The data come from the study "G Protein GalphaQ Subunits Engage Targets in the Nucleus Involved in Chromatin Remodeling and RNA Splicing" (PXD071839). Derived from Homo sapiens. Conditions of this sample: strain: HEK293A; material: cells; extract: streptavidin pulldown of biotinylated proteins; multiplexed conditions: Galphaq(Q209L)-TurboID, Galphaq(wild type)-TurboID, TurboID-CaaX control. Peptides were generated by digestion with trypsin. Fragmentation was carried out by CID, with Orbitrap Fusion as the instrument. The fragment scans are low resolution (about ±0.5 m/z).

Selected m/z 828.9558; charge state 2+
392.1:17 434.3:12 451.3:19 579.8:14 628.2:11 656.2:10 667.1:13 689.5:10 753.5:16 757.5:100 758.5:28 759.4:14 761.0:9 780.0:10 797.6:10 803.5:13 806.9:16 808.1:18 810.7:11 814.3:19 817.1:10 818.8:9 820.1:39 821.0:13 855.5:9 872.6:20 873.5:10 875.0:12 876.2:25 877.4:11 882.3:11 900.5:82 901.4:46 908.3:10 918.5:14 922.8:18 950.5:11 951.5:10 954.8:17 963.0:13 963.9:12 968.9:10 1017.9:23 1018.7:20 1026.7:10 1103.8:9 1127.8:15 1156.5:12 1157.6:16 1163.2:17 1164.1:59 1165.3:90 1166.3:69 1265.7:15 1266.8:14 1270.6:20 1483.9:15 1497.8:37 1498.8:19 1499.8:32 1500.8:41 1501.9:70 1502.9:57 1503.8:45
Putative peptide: [+304.2071]-SYTEDWAIVIR (confidence 95%)
PTMs: a TMTpro tag on the N-terminus
Chemical formula: C70[13C]7H118N16[15N]2O22
Calculated mass: 1655.8844 Da
Error: +7.7 ppm
Share of listed intensity explained: 29%
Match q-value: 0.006
Protein match: Dedicator of cytokinesis protein 7 (DOCK7, Q96N67)
Species: Homo sapiens
Neutral mass: 1655.897 Da
Order taken from the database: Y2-T3, W6-A7, V9-R11
What each peak is:
| m/z | ion |
|---|---|
| 757.5 | y(6) |
| 900.5 | b(5) |
| 901.4 | b(5)+i |
| 820.1 | p-18^2 |
| 758.5 | y(6)+i |
| 872.6 | y(7) |
| 1270.6 | b(8) |
| 392.1 | b(1) |
| 1157.6 | b(7) |
| 1265.7 | y(10) |
| 1266.8 | y(10)+i |
| 656.2 | b(3) |
| 873.5 | y(7)+i |
| 855.5 | y(7)-17 |